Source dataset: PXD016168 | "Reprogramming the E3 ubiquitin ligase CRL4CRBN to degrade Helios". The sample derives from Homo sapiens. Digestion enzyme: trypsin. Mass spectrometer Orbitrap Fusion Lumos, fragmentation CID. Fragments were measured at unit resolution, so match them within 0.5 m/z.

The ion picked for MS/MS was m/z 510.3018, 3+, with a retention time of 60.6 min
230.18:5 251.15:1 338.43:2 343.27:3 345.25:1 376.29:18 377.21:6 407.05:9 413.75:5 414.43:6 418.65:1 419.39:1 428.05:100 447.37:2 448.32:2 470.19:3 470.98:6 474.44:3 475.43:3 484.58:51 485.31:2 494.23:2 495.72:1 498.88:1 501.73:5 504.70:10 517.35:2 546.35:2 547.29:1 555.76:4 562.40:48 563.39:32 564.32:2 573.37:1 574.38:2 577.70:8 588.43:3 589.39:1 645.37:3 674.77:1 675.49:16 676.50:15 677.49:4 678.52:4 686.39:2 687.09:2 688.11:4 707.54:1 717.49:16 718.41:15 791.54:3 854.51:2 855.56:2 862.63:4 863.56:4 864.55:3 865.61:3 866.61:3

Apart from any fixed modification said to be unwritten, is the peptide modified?
Yes, the peptide has a TMT 6/10/11-plex tag on the N-terminus and a TMT 6/10/11-plex tag on K9.

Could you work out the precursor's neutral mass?
1527.884 Da, calculated as (m/z − 1.00728) × 3.

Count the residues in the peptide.
Number of residues: 9.

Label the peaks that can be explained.
y1 +K(tmt) = 376.29, y2 +W = 562.40, y3 +L = 675.49, y4++ +H = 407.05, b4 = 588.43, b5 +E = 717.49, b6++ +H = 428.05, b7++ +L = 484.58, b8++ +W = 577.70, precursor-H2O+++ = 504.70, y1 iso1 = 377.21, b4 iso1 = 589.39

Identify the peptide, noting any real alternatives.
(tmt)-STVAEHLWK(tmt) [high, 99%]

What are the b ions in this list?
b4, b5, b6, b7 and b8.